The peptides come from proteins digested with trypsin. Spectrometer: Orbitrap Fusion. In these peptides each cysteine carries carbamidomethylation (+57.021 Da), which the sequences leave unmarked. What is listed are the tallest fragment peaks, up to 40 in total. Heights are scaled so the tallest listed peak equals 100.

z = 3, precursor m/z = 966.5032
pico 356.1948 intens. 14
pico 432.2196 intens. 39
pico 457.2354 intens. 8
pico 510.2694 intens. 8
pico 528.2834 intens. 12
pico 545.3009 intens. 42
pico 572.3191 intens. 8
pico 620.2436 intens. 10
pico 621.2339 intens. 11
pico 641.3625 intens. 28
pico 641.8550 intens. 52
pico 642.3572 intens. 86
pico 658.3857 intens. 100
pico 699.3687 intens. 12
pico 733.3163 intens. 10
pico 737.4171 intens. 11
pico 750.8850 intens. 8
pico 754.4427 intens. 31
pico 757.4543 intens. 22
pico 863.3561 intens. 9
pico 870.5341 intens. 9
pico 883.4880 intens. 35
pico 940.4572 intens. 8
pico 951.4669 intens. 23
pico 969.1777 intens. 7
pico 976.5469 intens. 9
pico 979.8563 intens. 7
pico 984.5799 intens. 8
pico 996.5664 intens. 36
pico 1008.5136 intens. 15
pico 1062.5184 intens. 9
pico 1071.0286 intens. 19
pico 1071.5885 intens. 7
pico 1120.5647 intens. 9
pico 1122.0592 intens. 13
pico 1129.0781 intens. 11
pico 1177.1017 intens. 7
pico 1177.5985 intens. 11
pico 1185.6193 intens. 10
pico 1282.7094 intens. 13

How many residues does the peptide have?
25 residues in total.

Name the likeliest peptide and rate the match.
NQLTALLEIFDNQDPNSNLVLLEQR
Posterior probability: 99%

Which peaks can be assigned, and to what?
y_5 658.39 | y_11²⁺ 641.86 | y_4 545.30 | y_3 432.22 | b_9 996.57 | b_8 883.49 | b_7 754.44 | b_6 641.36 | y_16²⁺ 951.47 | y_6 757.45 | b_3 356.19 | y_11 1282.71 | b_5 528.28 | y_12²⁺ 699.37 | y_20-NH3²⁺ 13C 1177.60 | y_19²⁺ 1129.08 | b_7-NH3 737.42 | y_20²⁺ 1185.62 | y_19-NH3²⁺ 1120.56 | y_7 870.53 | b_5-H2O 510.27 | b_4 457.24 | y_8 984.58 | y_20-NH3²⁺ 1177.10

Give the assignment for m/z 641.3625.
m/z 641.3625 is labelled b_6, which refers to the first 6 residues (NQLTAL), charge 1+.

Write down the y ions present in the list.
y3, y4, y5, y6, y7, y8, y11, y12, y16, y19 and y20.

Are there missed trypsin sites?
No.